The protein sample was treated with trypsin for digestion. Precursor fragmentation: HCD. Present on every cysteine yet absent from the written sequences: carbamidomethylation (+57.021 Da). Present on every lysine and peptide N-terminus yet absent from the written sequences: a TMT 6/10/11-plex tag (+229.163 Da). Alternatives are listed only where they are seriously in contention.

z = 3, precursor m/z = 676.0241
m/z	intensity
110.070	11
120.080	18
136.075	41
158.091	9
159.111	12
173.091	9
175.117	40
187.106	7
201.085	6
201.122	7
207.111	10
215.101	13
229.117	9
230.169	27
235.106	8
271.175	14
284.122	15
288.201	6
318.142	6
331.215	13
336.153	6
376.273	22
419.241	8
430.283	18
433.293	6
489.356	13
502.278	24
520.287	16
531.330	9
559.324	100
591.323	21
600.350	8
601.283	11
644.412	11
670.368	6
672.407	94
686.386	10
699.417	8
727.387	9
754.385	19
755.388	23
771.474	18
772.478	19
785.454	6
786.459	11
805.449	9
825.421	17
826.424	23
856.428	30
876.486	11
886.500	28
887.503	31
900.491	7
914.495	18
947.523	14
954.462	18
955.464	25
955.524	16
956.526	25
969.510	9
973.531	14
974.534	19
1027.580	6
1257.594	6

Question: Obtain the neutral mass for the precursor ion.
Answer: Using (m/z − 1.00728) × 3, the mass is 2025.050 Da.

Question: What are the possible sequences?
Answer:
1. TVEIVDSVEAYATMLR (high)

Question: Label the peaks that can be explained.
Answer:
| m/z | ion |
|---|---|
| 175.12 | y1+ |
| 288.20 | y2+ |
| 419.24 | y3+ |
| 520.29 | y4+ |
| 591.32 | y5+ |
| 754.39 | y6+ |
| 825.42 | y7+ |
| 954.46 | y8+ |
| 331.22 | b1+ |
| 430.28 | b2+ |
| 559.32 | b3+ |
| 672.41 | b4+ |
| 771.47 | b5+ |
| 886.50 | b6+ |
| 973.53 | b7+ |
| 158.09 | y1-NH3+ |
| 271.18 | y2-NH3+ |
| 502.28 | y4-H2O+ |
| 955.52 | b7-H2O+ |
| 531.33 | a3+ |
| 644.41 | a4+ |
| 159.11 | internal SV-CO |
| 173.09 | internal AT |
| 187.11 | internal SV |
| 201.09 | internal EA |
| 201.12 | internal VE-CO |
| 207.11 | internal AY-CO |
| 215.10 | internal VD |
| 229.12 | internal VE |
| 235.11 | internal AY |
| 318.14 | internal YAT-H2O |
| 336.15 | internal YAT |
| 136.08 | immonium Y |
| 230.17 | whole tag |
| 887.50 | b6+ 13C |

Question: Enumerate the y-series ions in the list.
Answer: y1, y2, y3, y4, y5, y6, y7 and y8.

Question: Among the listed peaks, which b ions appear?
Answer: b1, b2, b3, b4, b5, b6 and b7.

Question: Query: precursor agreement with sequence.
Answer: The calculated m/z comes out at 676.0291, for an error of -7.4 ppm.

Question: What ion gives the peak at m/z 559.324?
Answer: The signal at m/z 559.324 is annotated b3+: the first 3 residues (TVE), charge 1+.